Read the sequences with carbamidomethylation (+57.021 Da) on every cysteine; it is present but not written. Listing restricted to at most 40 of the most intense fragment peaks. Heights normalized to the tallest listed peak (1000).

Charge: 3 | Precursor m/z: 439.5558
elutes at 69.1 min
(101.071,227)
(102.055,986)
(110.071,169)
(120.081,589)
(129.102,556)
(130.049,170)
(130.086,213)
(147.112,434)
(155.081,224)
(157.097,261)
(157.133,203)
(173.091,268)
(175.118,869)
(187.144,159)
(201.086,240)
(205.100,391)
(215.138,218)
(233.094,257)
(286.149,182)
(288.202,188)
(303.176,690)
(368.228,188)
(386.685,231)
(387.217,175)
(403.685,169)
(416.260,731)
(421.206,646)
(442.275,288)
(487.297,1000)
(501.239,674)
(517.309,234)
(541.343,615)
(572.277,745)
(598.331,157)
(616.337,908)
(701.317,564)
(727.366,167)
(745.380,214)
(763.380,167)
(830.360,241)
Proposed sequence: GRGTEAEEAIQR
Reliability: 0.99
Modified residues: none | Matched intensity: 57% | Precursor neutral mass: 1315.646 Da
Annotated peaks: 175.118: y1 | 303.176: y2 | 416.260: y3 | 487.297: y4 | 616.337: y5 | 745.380: y6 | 501.239: b5 | 572.277: b6 | 701.317: b7 | 830.360: b8 | 286.149: y2-NH3 | 598.331: y5-H2O | 727.366: y6-H2O | 173.091: internal-EA-CO | 201.086: internal-EA | 101.071: Q immonium | 102.055: E immonium

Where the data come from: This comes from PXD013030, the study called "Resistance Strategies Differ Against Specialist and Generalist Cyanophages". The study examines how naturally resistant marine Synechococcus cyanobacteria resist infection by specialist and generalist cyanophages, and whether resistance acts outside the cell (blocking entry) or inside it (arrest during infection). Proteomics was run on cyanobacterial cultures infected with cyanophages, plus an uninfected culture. Sample conditions: organism: Synechococcus; treatment: cyanophage infection. The digestion used trypsin. Mass spectrometer Q Exactive, fragmentation HCD.